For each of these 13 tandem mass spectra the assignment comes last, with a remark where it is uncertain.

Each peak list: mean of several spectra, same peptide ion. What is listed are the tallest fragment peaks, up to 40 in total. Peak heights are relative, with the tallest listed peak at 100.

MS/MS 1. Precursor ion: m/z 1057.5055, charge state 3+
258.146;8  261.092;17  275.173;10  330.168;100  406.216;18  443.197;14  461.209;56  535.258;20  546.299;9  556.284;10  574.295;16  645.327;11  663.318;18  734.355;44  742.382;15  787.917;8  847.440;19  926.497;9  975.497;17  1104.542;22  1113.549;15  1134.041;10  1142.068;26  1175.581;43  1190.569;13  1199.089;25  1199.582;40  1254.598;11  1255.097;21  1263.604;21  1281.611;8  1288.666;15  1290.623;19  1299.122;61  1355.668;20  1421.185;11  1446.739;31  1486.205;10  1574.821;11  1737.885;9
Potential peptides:
1. SLEMIAENGPDEFYKGTIAEQIAQEMQK 0.99
Matched intensity: 90%
Ion assignments:
- y2-NH3, 258.146
- int. EM, 261.092
- y2, 275.173
- b3, 330.168
- y3, 406.216
- b4-H2O, 443.197
- b4, 461.209
- y4, 535.258
- a5, 546.299
- b5-H2O, 556.284
- b5, 574.295
- b6, 645.327
- y5, 663.318
- y6, 734.355
- y14++, 787.917
- y7, 847.440
- y8, 975.497
- y9, 1104.542
- y19++, 1113.549
- y20++, 1142.068
- y10, 1175.581
- y21-NH3++, 1190.569
- y21++, 1199.089
- y21++ 13C, 1199.582
- y22-NH3++, 1255.097
- y22++, 1263.604
- y11, 1288.666
- y23++, 1299.122
- y24++, 1355.668
- y25++, 1421.185
- y13, 1446.739
- y14, 1574.821
- y15, 1737.885

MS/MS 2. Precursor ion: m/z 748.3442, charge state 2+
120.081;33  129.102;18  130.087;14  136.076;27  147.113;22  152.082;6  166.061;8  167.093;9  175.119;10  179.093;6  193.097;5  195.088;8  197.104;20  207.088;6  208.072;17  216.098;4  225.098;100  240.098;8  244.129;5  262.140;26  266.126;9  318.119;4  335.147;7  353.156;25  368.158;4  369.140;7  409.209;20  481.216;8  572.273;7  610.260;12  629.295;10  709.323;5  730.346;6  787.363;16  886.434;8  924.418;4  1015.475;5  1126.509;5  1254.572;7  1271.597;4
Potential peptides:
1. SHQQEVGTGYFDK 0.99
Matched intensity: 83%
Ion assignments:
- F immonium, 120.081
- y1-H2O, 129.102
- y1-NH3, 130.087
- Y immonium, 136.076
- y1, 147.113
- a2, 197.104
- b2-H2O, 207.088
- int. GTG, 216.098
- b2, 225.098
- y2-H2O, 244.129
- y2, 262.140
- int. HQ, 266.126
- b3-H2O, 335.147
- b3, 353.156
- int. GYF, 368.158
- y3, 409.209
- b4, 481.216
- y4, 572.273
- b5, 610.260
- y5, 629.295
- b6, 709.323
- y6, 730.346
- y7, 787.363
- y8, 886.434
- b9, 924.418
- y9, 1015.475
- y10-NH3, 1126.509
- y11-NH3, 1254.572
- y11, 1271.597

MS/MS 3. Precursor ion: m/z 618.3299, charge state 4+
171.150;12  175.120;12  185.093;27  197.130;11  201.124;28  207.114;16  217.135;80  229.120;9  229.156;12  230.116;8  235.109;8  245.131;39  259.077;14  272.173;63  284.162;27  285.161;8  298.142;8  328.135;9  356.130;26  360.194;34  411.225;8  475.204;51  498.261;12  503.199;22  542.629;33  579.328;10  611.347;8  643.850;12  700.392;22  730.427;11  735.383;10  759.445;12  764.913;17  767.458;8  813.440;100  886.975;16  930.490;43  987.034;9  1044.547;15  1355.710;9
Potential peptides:
1. SPVVDISFPEIEKFDRLPEPR 0.99
Matched intensity: 73%
Ion assignments:
- y1, 175.120
- b2, 185.093
- int. PV, 197.130
- int. IS, 201.124
- int. SF-CO, 207.114
- int. FP-CO, 217.135
- int. DI, 229.120
- int. SF, 235.109
- int. FP, 245.131
- y2, 272.173
- b3, 284.162
- b3 13C, 285.161
- int. PVVD, 411.225
- b5, 498.261
- y13+++, 542.629
- y9++, 579.328
- b6, 611.347
- y10++, 643.850
- y11++, 700.392
- y12++, 764.913
- y6, 767.458
- y13++, 813.440
- y14++, 886.975
- b16++, 930.490
- b17++, 987.034
- y17++, 1044.547

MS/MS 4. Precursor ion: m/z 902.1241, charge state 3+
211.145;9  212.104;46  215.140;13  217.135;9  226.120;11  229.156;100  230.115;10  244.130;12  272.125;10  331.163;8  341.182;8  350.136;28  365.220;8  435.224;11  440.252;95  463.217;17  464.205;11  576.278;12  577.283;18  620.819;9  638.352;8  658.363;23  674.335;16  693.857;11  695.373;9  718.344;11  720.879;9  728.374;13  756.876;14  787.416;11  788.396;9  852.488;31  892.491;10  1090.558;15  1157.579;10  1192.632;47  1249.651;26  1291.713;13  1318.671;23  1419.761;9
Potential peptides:
1. RIETLFTNDLDHGPYISETLRVD 0.60
Ion assignments:
- y12++, 693.857
- b12++, 728.374
- b13++, 756.876
- b9, 1090.558
- y10, 1192.632
- y11, 1249.651
- b11, 1318.671

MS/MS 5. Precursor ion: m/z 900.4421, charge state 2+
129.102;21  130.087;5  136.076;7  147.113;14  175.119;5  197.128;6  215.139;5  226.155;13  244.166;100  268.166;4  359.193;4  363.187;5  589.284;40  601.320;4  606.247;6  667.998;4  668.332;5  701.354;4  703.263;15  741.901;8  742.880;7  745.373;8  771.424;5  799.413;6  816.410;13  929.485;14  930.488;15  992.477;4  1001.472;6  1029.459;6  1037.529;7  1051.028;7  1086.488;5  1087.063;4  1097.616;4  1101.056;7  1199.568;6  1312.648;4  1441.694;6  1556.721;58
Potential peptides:
1. SDDNRN[Deamidated]NVIGLLEDPK 0.90
2. SDDN[Deamidated]RNNVIGLLEDPK 0.10
Matched intensity: 62%
Ion assignments (top candidate):
- y1-H2O, 129.102
- y1-NH3, 130.087
- y1, 147.113
- y2-H2O, 226.155
- y2, 244.166
- y3, 359.193
- y5, 601.320
- b6, 703.263
- y13++, 741.901
- y7, 771.424
- y14++, 799.413
- a9, 1001.472
- b9, 1029.459
- b10, 1086.488
- y10, 1097.616
- b11, 1199.568
- b12, 1312.648
- b13, 1441.694
- b14, 1556.721

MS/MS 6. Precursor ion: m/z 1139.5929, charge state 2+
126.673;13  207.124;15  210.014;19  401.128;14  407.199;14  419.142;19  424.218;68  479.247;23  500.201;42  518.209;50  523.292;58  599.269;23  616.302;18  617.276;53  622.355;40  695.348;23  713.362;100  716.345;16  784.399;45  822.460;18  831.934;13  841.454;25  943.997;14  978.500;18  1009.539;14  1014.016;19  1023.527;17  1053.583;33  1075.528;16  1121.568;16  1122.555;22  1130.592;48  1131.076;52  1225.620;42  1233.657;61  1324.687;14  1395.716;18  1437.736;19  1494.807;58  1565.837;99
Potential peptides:
1. RLENQLSPATDVAVAPHSSASK 0.90
Matched intensity: 56%
Ion assignments:
- y5, 479.247
- y6-NH3, 599.269
- y6, 616.302
- y7-H2O, 695.348
- y7, 713.362
- y8, 784.399
- b16++, 831.934
- b7, 841.454
- b18++, 943.997
- b19-H2O++, 978.500
- b9, 1009.539
- b20-H2O++, 1014.016
- y11, 1053.583
- prec-H2O++, 1130.592
- prec-NH3++, 1131.076
- b11, 1225.620
- b12, 1324.687
- b13, 1395.716
- y15, 1437.736
- b14, 1494.807
- b15, 1565.837

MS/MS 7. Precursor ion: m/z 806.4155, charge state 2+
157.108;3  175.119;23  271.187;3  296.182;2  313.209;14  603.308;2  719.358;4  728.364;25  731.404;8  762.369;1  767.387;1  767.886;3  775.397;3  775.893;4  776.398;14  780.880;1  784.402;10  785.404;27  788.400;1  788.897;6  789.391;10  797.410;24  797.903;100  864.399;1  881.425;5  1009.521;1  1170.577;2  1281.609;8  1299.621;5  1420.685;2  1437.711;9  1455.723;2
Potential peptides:
1. RREFYEKPTTER 0.99
Matched intensity: 74%
Ion assignments:
- y1-H2O, 157.108
- y1, 175.119
- b2-NH3, 296.182
- b2, 313.209
- y5, 603.308
- b11++, 719.358
- y11++, 728.364
- y6, 731.404
- prec-H2O++, 797.410
- prec-NH3++, 797.903
- b6-NH3, 864.399
- b6, 881.425
- b7, 1009.521
- y9, 1170.577
- y10-H2O, 1281.609
- y10, 1299.621
- b11-NH3, 1420.685
- b11, 1437.711
- y11, 1455.723

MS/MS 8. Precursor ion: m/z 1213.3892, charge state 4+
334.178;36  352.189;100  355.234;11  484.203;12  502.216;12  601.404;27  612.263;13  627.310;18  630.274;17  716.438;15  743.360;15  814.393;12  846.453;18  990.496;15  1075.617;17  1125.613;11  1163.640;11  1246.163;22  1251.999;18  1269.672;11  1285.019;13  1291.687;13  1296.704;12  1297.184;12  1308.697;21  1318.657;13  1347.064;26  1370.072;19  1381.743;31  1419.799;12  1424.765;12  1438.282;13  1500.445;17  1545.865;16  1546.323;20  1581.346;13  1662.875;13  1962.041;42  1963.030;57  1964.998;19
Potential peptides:
1. SLDDAQIALAVINTTYASQIGLTPAKDGIFVEDKESPYVN[Deamidated]LIVTR 0.90
Matched intensity: 42%
Ion assignments:
- int. ALAV, 355.234
- b5-H2O, 484.203
- b5, 502.216
- y5, 601.404
- b6-H2O, 612.263
- b6, 630.274
- y6, 716.438
- b7, 743.360
- b8, 814.393
- y9, 1075.617
- y22++, 1246.163
- y34+++, 1251.999
- y35+++, 1285.019
- y11, 1291.687
- y36+++, 1308.697
- y38+++, 1370.072
- y25++, 1381.743
- y12, 1419.799
- y26++, 1438.282
- y29++, 1581.346
- y30++, 1662.875

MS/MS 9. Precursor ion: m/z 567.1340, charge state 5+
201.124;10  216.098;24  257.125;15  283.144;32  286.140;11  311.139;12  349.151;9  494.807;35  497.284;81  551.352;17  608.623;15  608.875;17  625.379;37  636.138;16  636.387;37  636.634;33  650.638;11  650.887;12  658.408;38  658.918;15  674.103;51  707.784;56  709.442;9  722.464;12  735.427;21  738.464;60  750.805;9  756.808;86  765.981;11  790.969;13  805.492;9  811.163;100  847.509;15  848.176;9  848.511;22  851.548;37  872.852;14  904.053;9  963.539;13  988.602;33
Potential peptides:
1. SGAGQYFTPRPLIKTIIHLLKPQPR 0.99
Matched intensity: 72%
Ion assignments:
- b3, 216.098
- int. AGQ, 257.125
- int. YF-CO, 283.144
- int. YF, 311.139
- int. GQY, 349.151
- y8++, 494.807
- y4, 497.284
- y9++, 551.352
- y5, 625.379
- y11++, 658.408
- y11++ 13C, 658.918
- y17+++, 674.103
- y18+++, 707.784
- y12++, 722.464
- y6, 738.464
- y19+++, 756.808
- y20+++, 811.163
- y7, 851.548
- y22+++, 872.852
- y8, 988.602

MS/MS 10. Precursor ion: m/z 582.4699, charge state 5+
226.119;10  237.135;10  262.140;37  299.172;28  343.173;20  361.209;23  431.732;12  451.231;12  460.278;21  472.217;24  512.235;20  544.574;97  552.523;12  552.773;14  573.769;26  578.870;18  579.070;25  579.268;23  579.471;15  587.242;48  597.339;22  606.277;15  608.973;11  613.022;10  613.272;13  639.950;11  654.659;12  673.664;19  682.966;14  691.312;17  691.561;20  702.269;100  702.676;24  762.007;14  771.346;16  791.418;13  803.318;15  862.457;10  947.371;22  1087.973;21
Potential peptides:
1. RGEEDDTSGHYLRDSAQEAGHHVVDK 0.99
Matched intensity: 79%
Ion assignments:
- int. HV, 237.135
- y2, 262.140
- y5++, 299.172
- b3, 343.173
- y3, 361.209
- y8++, 431.732
- int. HVVD, 451.231
- y4, 460.278
- b4, 472.217
- b14+++, 544.574
- prec-H2O^5, 578.870
- prec-NH3^5, 579.070
- prec-NH3^5 13C, 579.268
- prec-NH3^5 13C2, 579.471
- b5, 587.242
- y5, 597.339
- y16+++, 608.973
- b17+++, 639.950
- y17+++, 654.659
- y18+++, 673.664
- b18+++, 682.966
- b6, 702.269
- y19+++, 702.676
- y7, 791.418
- b7, 803.318
- y8, 862.457
- b9, 947.371
- b20++, 1087.973

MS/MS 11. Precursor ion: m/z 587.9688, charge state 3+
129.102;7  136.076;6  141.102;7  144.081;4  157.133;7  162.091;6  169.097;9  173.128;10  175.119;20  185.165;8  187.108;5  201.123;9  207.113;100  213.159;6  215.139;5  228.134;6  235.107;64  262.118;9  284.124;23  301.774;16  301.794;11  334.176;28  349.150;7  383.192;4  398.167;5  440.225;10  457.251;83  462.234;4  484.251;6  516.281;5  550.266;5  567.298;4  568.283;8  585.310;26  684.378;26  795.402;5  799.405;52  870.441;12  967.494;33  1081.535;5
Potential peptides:
1. SFVLSFNPADVQPNAR 0.99
Matched intensity: 88%
Ion assignments:
- int. PA-CO, 141.102
- int. PA, 169.097
- int. LS-CO, 173.128
- y1, 175.119
- int. VL-CO, 185.165
- int. LS, 201.123
- a2, 207.113
- int. VL, 213.159
- int. VQ, 228.134
- b2, 235.107
- int. FN, 262.118
- int. PAD, 284.124
- b3, 334.176
- int. SFN, 349.150
- int. PADV, 383.192
- int. NPAD, 398.167
- y4-NH3, 440.225
- y4, 457.251
- int. LSFN, 462.234
- y9++, 484.251
- b5-H2O, 516.281
- y5-NH3, 568.283
- y5, 585.310
- y6, 684.378
- b7, 795.402
- y7, 799.405
- y8, 870.441
- y9, 967.494
- y10, 1081.535

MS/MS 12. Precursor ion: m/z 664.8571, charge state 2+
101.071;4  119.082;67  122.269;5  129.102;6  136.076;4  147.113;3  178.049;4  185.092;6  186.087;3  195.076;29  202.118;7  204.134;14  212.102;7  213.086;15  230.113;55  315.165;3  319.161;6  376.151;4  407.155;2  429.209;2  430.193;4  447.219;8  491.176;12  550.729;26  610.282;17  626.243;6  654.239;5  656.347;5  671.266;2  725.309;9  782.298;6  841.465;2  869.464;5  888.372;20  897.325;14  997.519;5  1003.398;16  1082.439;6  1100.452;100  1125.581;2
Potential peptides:
1. RIWQEGVQQGK 0.90
Matched intensity: 10%
Ion assignments:
- Q immonium, 101.071
- y1-H2O, 129.102
- y1, 147.113
- y2, 204.134
- y3-NH3, 315.165
- prec-NH3++, 656.347
- a7, 841.465
- b7, 869.464
- b8, 997.519
- b9, 1125.581

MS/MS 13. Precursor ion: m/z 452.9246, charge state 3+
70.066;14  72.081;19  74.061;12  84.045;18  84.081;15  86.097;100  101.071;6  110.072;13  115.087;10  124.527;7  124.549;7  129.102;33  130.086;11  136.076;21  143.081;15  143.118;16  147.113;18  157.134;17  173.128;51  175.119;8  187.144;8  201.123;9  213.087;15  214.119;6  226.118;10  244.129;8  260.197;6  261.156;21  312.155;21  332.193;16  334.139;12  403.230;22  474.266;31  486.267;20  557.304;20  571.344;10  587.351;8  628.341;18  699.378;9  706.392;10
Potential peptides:
1. RTLDAAAALAAANK 0.99
Matched intensity: 57%
Ion assignments:
- y1++, 74.061
- K-NH3 immonium, 84.081
- L/I immonium, 86.097
- int. AA-CO, 115.087
- y1-H2O, 129.102
- y1-NH3, 130.086
- int. AA, 143.081
- y1, 147.113
- int. AAA, 214.119
- y2-NH3, 244.129
- y2, 261.156
- y3, 332.193
- y4, 403.230
- y5, 474.266
- b4, 486.267
- b5, 557.304
- y6, 587.351
- b6, 628.341
- b7, 699.378

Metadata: The sample material stems from Escherichia coli. Fragment ions were generated by HCD.